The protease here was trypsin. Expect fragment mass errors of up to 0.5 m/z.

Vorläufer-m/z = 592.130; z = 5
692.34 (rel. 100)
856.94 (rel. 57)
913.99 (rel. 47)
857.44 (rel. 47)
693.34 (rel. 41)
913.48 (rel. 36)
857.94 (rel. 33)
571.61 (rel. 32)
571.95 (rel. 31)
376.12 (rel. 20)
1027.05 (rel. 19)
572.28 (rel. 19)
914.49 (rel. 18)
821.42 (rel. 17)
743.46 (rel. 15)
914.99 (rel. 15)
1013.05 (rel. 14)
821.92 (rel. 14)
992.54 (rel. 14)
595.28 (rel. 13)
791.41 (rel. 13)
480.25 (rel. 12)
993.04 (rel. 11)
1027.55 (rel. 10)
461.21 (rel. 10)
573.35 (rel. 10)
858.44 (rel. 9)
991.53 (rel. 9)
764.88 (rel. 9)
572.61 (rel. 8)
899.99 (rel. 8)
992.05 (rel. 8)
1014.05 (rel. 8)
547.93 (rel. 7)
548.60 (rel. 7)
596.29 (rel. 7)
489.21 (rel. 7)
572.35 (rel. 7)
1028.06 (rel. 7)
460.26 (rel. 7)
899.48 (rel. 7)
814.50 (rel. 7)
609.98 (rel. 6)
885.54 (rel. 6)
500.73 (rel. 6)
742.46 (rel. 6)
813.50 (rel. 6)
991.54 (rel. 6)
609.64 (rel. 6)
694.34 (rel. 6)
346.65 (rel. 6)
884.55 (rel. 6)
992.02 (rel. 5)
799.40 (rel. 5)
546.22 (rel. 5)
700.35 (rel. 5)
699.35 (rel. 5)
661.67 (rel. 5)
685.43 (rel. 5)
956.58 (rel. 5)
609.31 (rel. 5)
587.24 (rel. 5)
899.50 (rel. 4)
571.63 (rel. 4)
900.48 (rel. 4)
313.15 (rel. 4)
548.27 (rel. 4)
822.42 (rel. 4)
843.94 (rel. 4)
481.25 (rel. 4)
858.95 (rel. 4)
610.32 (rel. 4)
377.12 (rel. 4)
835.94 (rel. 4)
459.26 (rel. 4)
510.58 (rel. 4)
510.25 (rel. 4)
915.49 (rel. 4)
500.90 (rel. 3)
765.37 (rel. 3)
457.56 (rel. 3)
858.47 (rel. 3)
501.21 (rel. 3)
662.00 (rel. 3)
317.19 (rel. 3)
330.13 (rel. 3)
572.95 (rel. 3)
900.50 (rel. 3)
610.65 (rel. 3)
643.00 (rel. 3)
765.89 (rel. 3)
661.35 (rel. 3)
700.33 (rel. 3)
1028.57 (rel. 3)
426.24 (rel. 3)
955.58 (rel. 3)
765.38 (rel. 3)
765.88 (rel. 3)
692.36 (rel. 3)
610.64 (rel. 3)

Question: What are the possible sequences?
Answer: MRIAEVYHGRLAMLAIVGALVPDYLGK
Posterior probability: 99%

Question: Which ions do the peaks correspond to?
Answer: 317.19 [y3] | 480.25 [y4] | 595.28 [y5] | 692.34 [y6] | 791.41 [y7] | 700.35 [b6] | 764.88 [b13(2+)] | 821.42 [b14(2+)] | 856.94 [b15(2+)] | 571.61 [b15(3+)] | 913.99 [b16(2+)] | 991.53 [b18(2+)] | 1027.05 [b19(2+)] | 481.25 [y4 13C]

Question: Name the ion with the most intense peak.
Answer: m/z 692.34 is identified as y6, representing the last 6 residues (PDYLGK), charge 1+.